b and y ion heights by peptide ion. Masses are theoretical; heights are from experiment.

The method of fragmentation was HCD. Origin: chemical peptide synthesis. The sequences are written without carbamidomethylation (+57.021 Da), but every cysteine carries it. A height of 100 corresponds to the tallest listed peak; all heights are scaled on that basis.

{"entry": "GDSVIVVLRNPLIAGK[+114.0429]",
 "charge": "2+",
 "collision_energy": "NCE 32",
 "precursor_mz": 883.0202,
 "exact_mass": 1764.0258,
 "MZ": [1504.885, 1447.863, 1406.884, 1376.826, 1293.800, 1263.742, 1194.732, 1150.658, 1095.663, 1053.605, 982.579, 939.562, 854.509, 826.478, 783.461, 712.435, 703.946, 670.377, 647.404, 632.375, 615.382, 575.833, 571.309, 527.306, 502.298, 472.240, 470.285, 389.214, 359.156, 318.177, 261.156, 260.088, 173.056],
 "intensity": [13.00, 35.01, 25.00, 50.98, 54.00, 30.00, 49.00, 2.00, 37.99, 31.01, 25.00, 20.00, 2.00, 11.00, 2.00, 18.99, 1.00, 6.00, 2.00, 3.00, 2.00, 3.00, 13.00, 3.00, 18.01, 17.00, 2.00, 89.99, 31.01, 100.00, 79.00, 23.00, 2.00],
 "assignment": ["b15", "b14", "y12", "b13", "y11", "b12", "y10", "b11", "y9", "b10", "y8", "b9", "y15++", "y7", "b8", "y6", "y12++", "b7", "y11++", "b12++", "y5", "b11++", "b6", "b10++", "y4", "b5", "b9++", "y3", "b4", "y2", "y1", "b3", "b2"]}

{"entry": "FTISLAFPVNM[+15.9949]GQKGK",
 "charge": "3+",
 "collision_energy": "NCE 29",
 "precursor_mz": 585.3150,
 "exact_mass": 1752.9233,
 "MZ": [1392.730, 1192.614, 1121.577, 974.509, 877.456, 804.416, 803.935, 780.429, 778.388, 753.411, 696.869, 664.345, 653.353, 633.361, 596.811, 561.292, 517.309, 487.758, 449.239, 389.697, 332.229, 249.123, 204.134, 147.113],
 "intensity": [2.00, 8.00, 17.00, 89.99, 6.00, 15.00, 18.01, 2.00, 15.00, 72.02, 100.00, 4.00, 33.01, 2.00, 46.00, 58.01, 5.00, 85.01, 5.00, 2.00, 2.00, 45.00, 7.00, 4.00],
 "assignment": ["y13", "y11", "y10", "y9", "y8", "b15++", "y15++", "b7", "y7", "y14++", "y13++", "y6", "y12++", "b6", "y11++", "y10++", "y5", "y9++", "b4", "y7++", "y3", "b2", "y2", "y1"]}

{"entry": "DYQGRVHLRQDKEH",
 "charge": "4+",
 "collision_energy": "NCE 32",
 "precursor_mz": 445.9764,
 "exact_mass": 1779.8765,
 "MZ": [627.329, 581.310, 555.957, 531.776, 501.603, 463.246, 458.916, 413.214, 406.704, 285.119, 279.098, 156.077],
 "intensity": [2.00, 2.00, 13.00, 4.00, 100.00, 6.00, 46.00, 4.00, 2.00, 4.00, 4.00, 46.00],
 "assignment": ["b10++", "y9++", "y13+++", "y8++", "y12+++", "y7++", "y11+++", "y3", "y6++", "y2", "b2", "y1"]}

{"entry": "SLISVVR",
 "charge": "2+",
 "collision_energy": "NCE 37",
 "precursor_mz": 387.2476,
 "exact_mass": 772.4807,
 "MZ": [686.456, 573.372, 460.288, 373.256, 274.187, 201.123, 175.119],
 "intensity": [1.00, 72.02, 100.00, 14.00, 10.00, 38.99, 56.01],
 "assignment": ["y6", "y5", "y4", "y3", "y2", "b2", "y1"]}

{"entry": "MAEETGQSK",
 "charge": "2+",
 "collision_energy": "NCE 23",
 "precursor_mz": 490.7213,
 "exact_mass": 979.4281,
 "MZ": [849.395, 778.358, 747.298, 649.315, 562.218, 520.273, 461.170, 425.201, 419.225, 389.682, 332.127, 234.145, 203.085, 147.113],
 "intensity": [66.02, 100.00, 4.00, 37.01, 3.00, 24.00, 9.00, 4.00, 20.00, 3.00, 16.00, 7.00, 49.00, 11.00],
 "assignment": ["y8", "y7", "b7", "y6", "b5", "y5", "b4", "y8++", "y4", "y7++", "b3", "y2", "b2", "y1"]}

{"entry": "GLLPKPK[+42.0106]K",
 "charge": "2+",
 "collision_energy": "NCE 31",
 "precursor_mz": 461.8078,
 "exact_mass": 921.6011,
 "MZ": [752.503, 639.419, 542.366, 414.271, 376.755, 320.213, 317.218, 284.197, 271.687, 171.113, 147.113],
 "intensity": [13.00, 93.02, 11.00, 100.00, 18.01, 39.99, 4.00, 7.00, 2.00, 30.00, 4.00],
 "assignment": ["y6", "y5", "y4", "y3", "y6++", "y5++", "y2", "b3", "y4++", "b2", "y1"]}